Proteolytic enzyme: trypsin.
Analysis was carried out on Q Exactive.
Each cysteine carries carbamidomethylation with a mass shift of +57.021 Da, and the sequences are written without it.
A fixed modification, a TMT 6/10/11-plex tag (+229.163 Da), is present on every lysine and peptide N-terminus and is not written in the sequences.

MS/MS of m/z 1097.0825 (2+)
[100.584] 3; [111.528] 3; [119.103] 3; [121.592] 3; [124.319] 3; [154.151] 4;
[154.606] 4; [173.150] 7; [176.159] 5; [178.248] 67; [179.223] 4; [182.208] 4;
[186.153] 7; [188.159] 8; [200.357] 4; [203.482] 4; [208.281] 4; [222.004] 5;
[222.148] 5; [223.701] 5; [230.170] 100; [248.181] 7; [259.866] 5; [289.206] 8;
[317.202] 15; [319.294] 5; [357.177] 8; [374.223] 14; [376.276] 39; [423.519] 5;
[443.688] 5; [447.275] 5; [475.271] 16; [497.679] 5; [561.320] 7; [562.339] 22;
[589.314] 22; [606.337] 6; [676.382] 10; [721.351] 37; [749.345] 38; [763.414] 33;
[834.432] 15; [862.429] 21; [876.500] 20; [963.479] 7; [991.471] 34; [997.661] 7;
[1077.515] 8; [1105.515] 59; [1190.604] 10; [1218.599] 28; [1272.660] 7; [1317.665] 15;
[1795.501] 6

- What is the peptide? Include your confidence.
  SGTNCLENLVISNGEK (prob. 0.99)

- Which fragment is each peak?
  376.276 (y1) | 562.339 (y3) | 676.382 (y4) | 763.414 (y5) | 876.500 (y6) | 317.202 (b1) | 374.223 (b2) | 475.271 (b3) | 589.314 (b4) | 749.345 (b5) | 862.429 (b6) | 991.471 (b7) | 1105.515 (b8) | 1218.599 (b9) | 1317.665 (b10) | 289.206 (a1) | 447.275 (a3) | 561.320 (a4) | 721.351 (a5) | 834.432 (a6) | 963.479 (a7) | 1077.515 (a8) | 1190.604 (a9) | 357.177 (int(LEN)) | 230.170 (cleaved tag)

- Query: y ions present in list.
  y1, y3, y4, y5 and y6.

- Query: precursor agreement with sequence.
  Calc. m/z 1097.0829, error -0.4 ppm.

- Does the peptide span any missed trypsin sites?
  It has none.